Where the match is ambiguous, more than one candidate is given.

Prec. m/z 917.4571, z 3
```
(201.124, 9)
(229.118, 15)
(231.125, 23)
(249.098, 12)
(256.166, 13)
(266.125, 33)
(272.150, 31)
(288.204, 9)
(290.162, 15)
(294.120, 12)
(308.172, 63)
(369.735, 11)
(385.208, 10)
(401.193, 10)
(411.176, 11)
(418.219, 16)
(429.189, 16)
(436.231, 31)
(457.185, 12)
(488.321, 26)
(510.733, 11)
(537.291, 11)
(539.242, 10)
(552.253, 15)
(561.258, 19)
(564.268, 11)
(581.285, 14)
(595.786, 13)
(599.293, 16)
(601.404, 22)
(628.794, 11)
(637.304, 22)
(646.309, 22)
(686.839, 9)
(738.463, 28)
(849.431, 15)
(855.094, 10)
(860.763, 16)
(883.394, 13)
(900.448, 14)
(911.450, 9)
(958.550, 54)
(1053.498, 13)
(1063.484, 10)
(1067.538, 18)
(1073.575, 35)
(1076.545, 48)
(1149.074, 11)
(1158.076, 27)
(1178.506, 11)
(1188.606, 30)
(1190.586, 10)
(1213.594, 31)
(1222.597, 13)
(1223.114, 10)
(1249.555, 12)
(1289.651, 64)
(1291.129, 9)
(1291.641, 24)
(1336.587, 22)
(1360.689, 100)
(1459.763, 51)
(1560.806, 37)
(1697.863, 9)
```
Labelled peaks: 201.124 int. TV, 229.118 int. VE, 266.125 int. HQ, 288.204 y2, 290.162 b2-18, 308.172 b2, 369.735 y6(2+), 418.219 b3-18, 429.189 int. HQY, 436.231 b3, 488.321 y4, 537.291 y9(2+), 581.285 b4-18, 595.786 b9(2+), 599.293 b4, 601.404 y5, 637.304 b10-18(2+), 646.309 b10(2+), 686.839 b11-18(2+), 738.463 y6, 849.431 y15(2+), 911.450 prec-18(3+), 958.550 y8, 1053.498 b8, 1067.538 y19-18(2+), 1073.575 y9, 1076.545 y19(2+), 1149.074 y20-18(2+), 1158.076 y20(2+), 1188.606 y10, 1213.594 y21-17(2+), 1289.651 y11, 1360.689 y12, 1459.763 y13, 1560.806 y14, 1697.863 y15
Rank 1: [+42.0106]-KHQYPVEEHTVATDDGYHLTVLR (0.65); else K[+42.0106]HQYPVEEHTVATDDGYHLTVLR (0.25)
Too few site-determining ions to place the modification firmly.
Organism: Bombyx mori
Measured neutral mass: 2749.349 Da

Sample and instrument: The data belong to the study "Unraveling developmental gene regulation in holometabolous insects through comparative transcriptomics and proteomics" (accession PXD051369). Species sampled: Bombyx mori. Conditions of this sample: material: whole animal; time: egg, freshly laid (white); stage: egg. Proteins were digested with trypsin. Instrument used: Orbitrap Exploris 480. Fragmentation used: HCD.